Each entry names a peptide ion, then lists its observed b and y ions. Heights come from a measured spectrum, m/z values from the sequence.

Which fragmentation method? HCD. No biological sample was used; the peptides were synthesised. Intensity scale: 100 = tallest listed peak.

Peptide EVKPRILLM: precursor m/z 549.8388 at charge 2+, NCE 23
(150.0583,31%) <y1>
(229.1183,8%) <b2>
(263.1424,23%) <y2>
(435.7833,46%) <y7^2>
(475.3133,31%) <b8^2>
(485.3175,46%) <y8^2>
(742.4644,100%) <y6>
(836.5353,8%) <b7>
(870.5593,23%) <y7>

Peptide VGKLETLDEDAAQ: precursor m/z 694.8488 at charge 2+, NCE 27
(147.0764,100%) <y1>
(218.1135,48%) <y2>
(285.1921,4%) <b3>
(289.1506,6%) <y3>
(398.2762,6%) <b4>
(404.1776,4%) <y4>
(493.2637,1%) <b9^2>
(527.3188,16%) <b5>
(533.2202,3%) <y5>
(550.7772,17%) <b10^2>
(586.2957,10%) <b11^2>
(621.8143,3%) <b12^2>
(628.3665,7%) <b6>
(648.2471,3%) <y6>
(741.4505,13%) <b7>
(761.3312,2%) <y7>
(856.4775,8%) <b8>
(862.3788,3%) <y8>
(985.5201,4%) <b9>
(1100.5470,10%) <b10>
(1171.5841,21%) <b11>
(1242.6212,33%) <b12>

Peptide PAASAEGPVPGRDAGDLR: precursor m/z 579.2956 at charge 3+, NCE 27
(169.0972,34%) <b2>
(175.1190,2%) <y1>
(240.1343,20%) <b3>
(288.2030,74%) <y2>
(327.1663,9%) <b4>
(398.2034,6%) <b5>
(478.7491,9%) <y9^2>
(527.2460,9%) <b6>
(531.2885,5%) <y5>
(576.8096,14%) <y11^2>
(584.2675,4%) <b7>
(603.2991,1%) <b13^2>
(605.3204,43%) <y12^2>
(669.8417,30%) <y13^2>
(705.3602,27%) <y14^2>
(724.8419,34%) <b16^2>
(748.8762,51%) <y15^2>
(780.3887,5%) <b9>
(781.3839,2%) <b17^2>
(784.3948,100%) <y16^2>
(819.9133,52%) <y17^2>

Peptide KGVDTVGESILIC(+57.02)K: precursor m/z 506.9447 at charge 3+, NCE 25
(147.1128,6%) <y1>
(267.1594,7%) <y4^2>
(300.6712,2%) <b6^2>
(307.1435,24%) <y2>
(323.7014,6%) <y5^2>
(367.2175,4%) <y6^2>
(393.7032,4%) <b8^2>
(400.2191,5%) <b4>
(420.2275,49%) <y3>
(437.2193,9%) <b9^2>
(460.2495,1%) <y8^2>
(501.2667,47%) <b5>
(533.3116,100%) <y4>
(550.3033,2%) <b11^2>
(600.3351,33%) <b6>
(646.3956,20%) <y5>
(657.3566,19%) <b7>
(733.4277,35%) <y6>
(786.3992,26%) <b8>
(862.4703,6%) <y7>
(873.4312,41%) <b9>
(919.4918,22%) <y8>
(986.5153,19%) <b10>
(1099.5994,2%) <b11>

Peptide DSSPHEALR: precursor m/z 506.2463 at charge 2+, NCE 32
(175.1190,18%) <y1>
(203.0663,12%) <b2>
(288.2030,4%) <y2>
(313.1745,65%) <y5^2>
(359.2401,22%) <y3>
(361.7008,100%) <y6^2>
(387.1510,1%) <b4>
(405.2169,16%) <y7^2>
(448.7329,14%) <y8^2>
(488.2827,49%) <y4>
(524.2100,4%) <b5>
(625.3416,48%) <y5>
(653.2526,4%) <b6>
(722.3944,74%) <y6>
(724.2897,3%) <b7>
(809.4265,15%) <y7>

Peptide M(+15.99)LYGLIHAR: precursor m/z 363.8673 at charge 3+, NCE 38
(175.1190,60%) <y1>
(192.1111,39%) <y3^2>
(246.1561,59%) <y2>
(248.6532,12%) <y4^2>
(261.1267,4%) <b2>
(305.1952,2%) <y5^2>
(333.7059,6%) <y6^2>
(383.2150,100%) <y3>
(424.1901,2%) <b3>
(458.2415,2%) <b8^2>
(481.2115,1%) <b4>
(496.2990,55%) <y4>
(594.2956,3%) <b5>
(609.3831,11%) <y5>
(666.4045,42%) <y6>
(829.4679,4%) <y7>

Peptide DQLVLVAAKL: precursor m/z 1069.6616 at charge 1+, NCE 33
(244.0928,52%) <b2>
(260.1969,12%) <y2>
(331.2340,6%) <y3>
(357.1768,100%) <b3>
(402.2711,16%) <y4>
(456.2453,92%) <b4>
(501.3395,14%) <y5>
(569.3293,53%) <b5>
(614.4236,12%) <y6>
(668.3978,20%) <b6>
(713.4920,3%) <y7>
(739.4349,13%) <b7>
(810.4720,5%) <b8>
(954.6346,1%) <y9>

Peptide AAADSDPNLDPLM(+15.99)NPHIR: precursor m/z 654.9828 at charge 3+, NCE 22
(143.0815,23%) <b2>
(175.1190,3%) <y1>
(214.1186,10%) <b3>
(329.1456,10%) <b4>
(392.2001,2%) <y6^2>
(416.1776,5%) <b5>
(497.2686,23%) <y8^2>
(522.3147,4%) <y4>
(531.2045,14%) <b6>
(554.7820,7%) <y9^2>
(611.3240,3%) <y10^2>
(668.3455,3%) <y11^2>
(716.8719,100%) <y12^2>
(774.3854,18%) <y13^2>
(783.3930,3%) <y6>
(817.9014,33%) <y14^2>
(855.3843,2%) <b9>
(875.4149,41%) <y15^2>
(910.9334,64%) <y16^2>
(946.4520,4%) <y17^2>
(970.4113,5%) <b10>
(993.5298,16%) <y8>
(1108.5568,5%) <y9>

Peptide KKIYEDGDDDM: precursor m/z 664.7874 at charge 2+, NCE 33
(150.0583,100%) <y1>
(257.1972,30%) <b2>
(265.0853,60%) <y2>
(370.2813,47%) <b3>
(380.1122,4%) <y3>
(389.2107,4%) <b6^2>
(475.2349,17%) <b8^2>
(495.1392,2%) <y4>
(532.7484,26%) <b9^2>
(533.3446,23%) <b4>
(552.1606,4%) <y5>
(590.2618,51%) <b10^2>
(662.3872,24%) <b5>
(667.1876,5%) <y6>
(777.4141,28%) <b6>
(796.2302,5%) <y7>
(834.4356,6%) <b7>
(949.4625,16%) <b8>
(959.2935,4%) <y8>
(1064.4895,17%) <b9>
(1179.5165,32%) <b10>
(1200.4725,3%) <y10>

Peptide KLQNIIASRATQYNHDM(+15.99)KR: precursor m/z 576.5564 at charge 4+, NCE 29
(175.1190,55%) <y1>
(242.1863,20%) <b2>
(351.6712,35%) <y5^2>
(370.2449,10%) <b3>
(450.2493,25%) <y3>
(484.2878,5%) <b4>
(508.2442,5%) <y12^3>
(565.2762,50%) <y4>
(569.6179,25%) <y14^3>
(597.3719,30%) <b5>
(607.3126,15%) <y15^3>
(618.6588,35%) <b16^3>
(645.3269,40%) <y16^3>
(662.8884,35%) <b12^2>
(688.0131,100%) <y17^3>
(702.3351,30%) <y5>
(710.3688,25%) <b18^3>
(725.7078,95%) <y18^3>
(744.4201,20%) <b13^2>
(761.8626,15%) <y12^2>
(797.3812,35%) <y13^2>
(801.4415,40%) <b14^2>
(853.9232,60%) <y14^2>
(910.4652,20%) <y15^2>
(967.4867,30%) <y16^2>